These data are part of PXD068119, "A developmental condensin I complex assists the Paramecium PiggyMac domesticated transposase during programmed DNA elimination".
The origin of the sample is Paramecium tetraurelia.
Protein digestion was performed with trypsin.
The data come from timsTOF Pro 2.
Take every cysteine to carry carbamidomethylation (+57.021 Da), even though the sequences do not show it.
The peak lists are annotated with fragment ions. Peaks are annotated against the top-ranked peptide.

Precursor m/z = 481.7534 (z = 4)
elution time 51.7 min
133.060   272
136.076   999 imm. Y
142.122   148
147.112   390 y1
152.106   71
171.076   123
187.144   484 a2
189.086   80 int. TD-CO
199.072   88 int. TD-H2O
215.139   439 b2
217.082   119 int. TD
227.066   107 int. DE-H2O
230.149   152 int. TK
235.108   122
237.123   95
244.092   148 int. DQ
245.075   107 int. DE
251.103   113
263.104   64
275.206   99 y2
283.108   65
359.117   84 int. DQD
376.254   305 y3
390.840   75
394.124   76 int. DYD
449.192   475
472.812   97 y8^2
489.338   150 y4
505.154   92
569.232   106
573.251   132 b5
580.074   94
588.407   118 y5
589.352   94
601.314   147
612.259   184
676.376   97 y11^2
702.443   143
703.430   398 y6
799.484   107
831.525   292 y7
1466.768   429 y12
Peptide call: LTDQDYDEIKDVLTKK (99%)
Calculated mass: 1922.9837 Da
Precursor mass error: +0.4 ppm
Bonds covered: 11 of 15
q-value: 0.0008
Source protein: PiggyBac transposable element-derived protein domain-containing protein (GSPATT00012475001, A0D1N4)
Residues whose order the peaks leave open: L1-T2, D3-Q4, Y6-E8